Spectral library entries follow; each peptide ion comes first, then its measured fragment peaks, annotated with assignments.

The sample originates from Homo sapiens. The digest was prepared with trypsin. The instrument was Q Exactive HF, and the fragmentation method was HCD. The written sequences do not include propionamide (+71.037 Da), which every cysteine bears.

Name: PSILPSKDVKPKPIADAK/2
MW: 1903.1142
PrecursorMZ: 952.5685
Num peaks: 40
185.092 139 b2
280.166 218 b3-H2O
298.177 538 b3
313.188 79 internal PSK
383.266 179 a4
411.260 212 b4
614.350 209 y6
655.380 66 internal PSKDVK
747.438 460 y14++
770.405 68
803.979 211 y15++
822.347 158
838.472 112 b8
839.497 296 y8
840.518 67
843.992 238 b16++
879.520 113 b17++
888.448 209
918.434 110
934.421 82
935.430 141
937.543 116 b9
943.586 192
943.953 114
944.050 97 p-NH3++
967.592 98 y9
1006.471 130
1065.637 134 b10
1066.662 210 y10
1082.572 80
1134.526 121
1181.699 168 y11
1276.733 122
1290.780 103 b12
1304.633 133
1347.751 73
1396.828 66 y13
1475.871 72 y14-H2O
1493.873 999 y14
1547.716 75
How sure: 99%